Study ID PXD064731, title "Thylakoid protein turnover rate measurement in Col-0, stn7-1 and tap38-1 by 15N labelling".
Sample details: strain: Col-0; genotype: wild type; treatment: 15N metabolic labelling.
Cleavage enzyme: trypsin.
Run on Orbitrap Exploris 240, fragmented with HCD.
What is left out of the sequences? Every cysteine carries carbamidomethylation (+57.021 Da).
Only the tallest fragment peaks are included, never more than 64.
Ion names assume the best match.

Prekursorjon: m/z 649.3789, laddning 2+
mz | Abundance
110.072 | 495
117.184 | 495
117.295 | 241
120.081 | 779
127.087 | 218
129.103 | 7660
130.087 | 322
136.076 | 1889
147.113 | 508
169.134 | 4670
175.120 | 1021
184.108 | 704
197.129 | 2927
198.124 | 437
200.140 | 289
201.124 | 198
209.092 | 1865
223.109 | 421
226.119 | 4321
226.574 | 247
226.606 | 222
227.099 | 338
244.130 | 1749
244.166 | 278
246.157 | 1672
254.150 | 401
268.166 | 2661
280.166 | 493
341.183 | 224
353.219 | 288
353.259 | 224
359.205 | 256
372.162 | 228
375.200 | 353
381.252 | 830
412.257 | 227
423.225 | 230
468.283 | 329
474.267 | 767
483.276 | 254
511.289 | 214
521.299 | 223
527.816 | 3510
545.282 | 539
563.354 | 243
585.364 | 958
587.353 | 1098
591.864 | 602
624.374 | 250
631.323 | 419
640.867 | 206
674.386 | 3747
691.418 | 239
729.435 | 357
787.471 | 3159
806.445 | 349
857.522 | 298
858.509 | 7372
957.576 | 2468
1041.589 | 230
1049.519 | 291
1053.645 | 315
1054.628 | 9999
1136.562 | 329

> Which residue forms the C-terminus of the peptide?
Arginine, symbol R.

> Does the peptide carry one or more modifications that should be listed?
Yes, it has deamidation on Q10.

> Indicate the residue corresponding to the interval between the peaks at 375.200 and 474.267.
The distance between the peaks is 99.067, which fits the residue mass of valine (V), 99.068.

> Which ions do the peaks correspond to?
mz,ion
175.12,y1
246.16,y2
375.20,y3
474.27,y4
587.35,y5
674.39,y6
787.47,y7
858.51,y8
957.58,y9
1054.63,y10
527.82,y10²⁺
591.86,y11²⁺
244.13,b2
341.18,b3
511.29,b5
624.37,b6
226.12,b2-H2O
423.23,b4-NH3
640.87,precursor-NH3²⁺
169.13,internal-PV-CO
197.13,internal-PV
201.12,internal-LS
268.17,internal-PVA
381.25,internal-PVAL
468.28,internal-PVALS

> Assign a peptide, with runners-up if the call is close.
DKPVALSIVQ[Deamidated]AR 99%

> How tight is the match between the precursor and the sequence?
Theoretical m/z = 649.3774, thus error = +2.4 ppm.